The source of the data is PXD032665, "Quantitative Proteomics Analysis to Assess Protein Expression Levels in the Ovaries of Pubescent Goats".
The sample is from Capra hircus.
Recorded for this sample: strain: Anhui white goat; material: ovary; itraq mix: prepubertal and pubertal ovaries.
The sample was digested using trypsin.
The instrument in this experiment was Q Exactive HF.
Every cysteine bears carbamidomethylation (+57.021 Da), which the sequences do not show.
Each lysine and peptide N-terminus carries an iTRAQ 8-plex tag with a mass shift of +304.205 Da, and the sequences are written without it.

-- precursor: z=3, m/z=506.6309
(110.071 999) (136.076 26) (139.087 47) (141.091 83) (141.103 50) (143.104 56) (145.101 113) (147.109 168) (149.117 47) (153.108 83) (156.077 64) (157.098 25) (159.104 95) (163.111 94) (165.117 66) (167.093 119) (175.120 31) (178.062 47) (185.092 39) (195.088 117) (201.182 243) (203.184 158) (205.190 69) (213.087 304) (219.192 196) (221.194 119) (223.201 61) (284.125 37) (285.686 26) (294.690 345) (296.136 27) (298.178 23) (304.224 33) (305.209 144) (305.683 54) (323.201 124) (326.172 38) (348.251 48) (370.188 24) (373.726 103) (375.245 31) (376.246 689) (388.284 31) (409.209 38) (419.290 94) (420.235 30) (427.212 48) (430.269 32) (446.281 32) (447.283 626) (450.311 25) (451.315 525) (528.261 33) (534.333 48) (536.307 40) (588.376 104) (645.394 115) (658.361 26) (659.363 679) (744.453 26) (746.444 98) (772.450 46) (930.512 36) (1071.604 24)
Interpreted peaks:
451.32  y(1)
588.38  y(2)
294.69  y(2)++
645.39  y(3)
323.20  y(3)++
746.44  y(4)
373.73  y(4)++
430.27  y(5)++
1071.60  y(7)
536.31  y(7)++
376.25  b(1)
447.28  b(2)
659.36  b(4)
772.45  b(5)
930.51  b(7)
348.25  a(1)
419.29  a(2)
744.45  a(5)
167.09  internal-GH-CO
185.09  internal-PD-CO
195.09  internal-GH
213.09  internal-PD
284.13  internal-APD
296.14  internal-TGH
326.17  internal-PDI
110.07  Imm-H
305.21  cleaved tag
First choice: AAPDITGHK
Conf.: very high
Modifications: only the fixed ones | Chemical formula: C53[13C]14H112N18[15N]2O19 | Calculated monoisotopic mass: 1516.8823 Da | Bond coverage: 7 of 8 | Precursor neutral mass: 1516.871 Da | Order not fixed by the main ion series: P3-D4